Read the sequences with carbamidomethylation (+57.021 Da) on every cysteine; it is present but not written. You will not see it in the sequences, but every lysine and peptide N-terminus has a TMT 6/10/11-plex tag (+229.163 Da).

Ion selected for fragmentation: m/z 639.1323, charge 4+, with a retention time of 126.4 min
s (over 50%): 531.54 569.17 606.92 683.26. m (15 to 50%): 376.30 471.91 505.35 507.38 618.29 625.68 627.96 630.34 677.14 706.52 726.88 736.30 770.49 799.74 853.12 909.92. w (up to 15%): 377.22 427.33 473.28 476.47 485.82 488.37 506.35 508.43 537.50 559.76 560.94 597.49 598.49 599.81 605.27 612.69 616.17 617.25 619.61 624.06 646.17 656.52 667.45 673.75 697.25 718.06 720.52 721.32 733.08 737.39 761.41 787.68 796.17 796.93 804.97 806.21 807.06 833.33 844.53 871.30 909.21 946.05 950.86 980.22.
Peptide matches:
* RQTVLDKYELLTQMK, 0.98
Precursor mass error: +1.3 ppm; Matched intensity: 50%; Backbone bonds with an ion: 7 of 14; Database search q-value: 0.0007; Species: Homo sapiens
Labelled peaks: y1+ = 376.30, y1+ isotope = 377.22, b6++ = 471.91, y2+ = 507.38, y2+ isotope = 508.43, b9+++ = 531.54, b10+++ = 569.17, b11+++ = 606.92, y3-NH3+ = 618.29, y8++ = 627.96, b13+++ = 683.26, y4+ = 736.30, y4+ isotope = 737.39, b9++ = 796.93, b10++ = 853.12, b11++ = 909.92

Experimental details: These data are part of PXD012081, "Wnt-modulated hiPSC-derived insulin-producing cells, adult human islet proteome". Sampled organism(s): Homo sapiens. The study tests whether modulating Wnt signalling (WNT3A, WNT4, WNT5A, WNT5B, WNT5A plus WNT5B, or the tankyrase inhibitor G007-LK) helps hiPSC-derived stage 7 insulin-producing cells mature toward adult human islets. Cells from three hiPSC lines at stages S6, S7 day 7, S7 day 14 and Wnt-modulated S7 cells, together with pooled adult human islets, were compared by TMT 11-plex global proteomics. Each LC-MS run is one basic-pH fraction of a multiplexed pool, so each run holds all conditions. Sample conditions: run type: fraction series; material: hiPSC-derived pancreatic endocrine cells and adult pancreatic islets (mixed in TMT pool); extract: basic pH reversed-phase peptide fraction. Cleavage enzyme: trypsin. Instrument: Orbitrap Fusion; fragmentation: CID. Expect fragment mass errors of up to 0.5 m/z.